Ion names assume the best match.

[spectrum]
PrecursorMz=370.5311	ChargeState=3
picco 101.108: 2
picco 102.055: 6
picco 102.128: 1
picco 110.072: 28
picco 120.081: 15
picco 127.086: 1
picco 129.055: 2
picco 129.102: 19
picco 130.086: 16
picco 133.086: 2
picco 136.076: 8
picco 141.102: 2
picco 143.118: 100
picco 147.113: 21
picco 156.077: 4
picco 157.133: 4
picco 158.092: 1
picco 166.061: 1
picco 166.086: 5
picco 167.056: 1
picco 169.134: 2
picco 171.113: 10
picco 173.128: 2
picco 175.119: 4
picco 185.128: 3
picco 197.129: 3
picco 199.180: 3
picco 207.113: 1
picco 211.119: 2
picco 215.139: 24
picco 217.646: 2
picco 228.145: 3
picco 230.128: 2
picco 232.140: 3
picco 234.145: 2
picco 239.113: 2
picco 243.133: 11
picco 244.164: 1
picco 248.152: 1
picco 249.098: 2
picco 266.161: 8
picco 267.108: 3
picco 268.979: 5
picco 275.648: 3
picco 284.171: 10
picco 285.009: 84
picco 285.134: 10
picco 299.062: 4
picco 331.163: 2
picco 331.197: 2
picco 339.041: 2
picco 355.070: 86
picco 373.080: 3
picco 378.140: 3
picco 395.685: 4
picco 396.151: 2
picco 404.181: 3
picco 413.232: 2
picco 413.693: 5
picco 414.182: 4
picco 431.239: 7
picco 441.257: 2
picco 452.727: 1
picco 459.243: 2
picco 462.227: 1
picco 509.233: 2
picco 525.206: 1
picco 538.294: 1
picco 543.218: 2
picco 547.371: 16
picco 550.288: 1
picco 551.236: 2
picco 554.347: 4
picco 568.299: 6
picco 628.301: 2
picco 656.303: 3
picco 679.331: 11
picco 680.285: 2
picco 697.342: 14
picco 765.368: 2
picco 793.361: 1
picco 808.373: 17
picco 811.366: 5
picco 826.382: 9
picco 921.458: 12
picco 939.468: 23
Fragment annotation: y1 = 147.113; y2 = 284.171; y3 = 431.239; y4 = 568.299; y5 = 697.342; y6 = 826.382; y6^2 = 413.693; y7 = 939.468; b2 = 171.113; y1-H2O = 129.102; y1-NH3 = 130.086; y2-H2O = 266.161; y3-H2O = 413.232; y4-H2O = 550.288; y6-H2O = 808.373; y7-H2O = 921.458; a2 = 143.118; LE-CO internal = 215.139; EH-CO internal = 239.113; LE internal = 243.133; EH-H2O internal = 249.098; EH internal = 267.108; HF internal = 285.134; EEH-H2O internal = 378.140; EEH internal = 396.151; LEEH internal = 509.233; EEHF internal = 543.218; EHFH internal = 551.236; K immonium = 101.108; E immonium = 102.055; H immonium = 110.072; F immonium = 120.081
Best candidate: GLLEEHFHK (99%)
Elemental formula: C51H76N14O14 | Calculated monoisotopic mass: 1108.5665 Da | Mass error: +4.4 ppm | Matched intensity: 55% | Protein match: Serine hydroxymethyltransferase (shmt1, Q7SXN1) | Protein's organism: Danio rerio | Neutral mass: 1108.571 Da

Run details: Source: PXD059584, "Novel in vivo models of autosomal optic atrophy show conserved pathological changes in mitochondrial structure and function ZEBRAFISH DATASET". Source organism: Danio rerio. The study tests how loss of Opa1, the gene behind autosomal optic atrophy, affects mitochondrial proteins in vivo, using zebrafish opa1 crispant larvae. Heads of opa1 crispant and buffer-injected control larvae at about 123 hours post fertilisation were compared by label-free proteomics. The proteins underwent trypsin digestion. For these measurements the instrument was Q Exactive. The software merged each recognised isotope cluster into one peak at charge 1.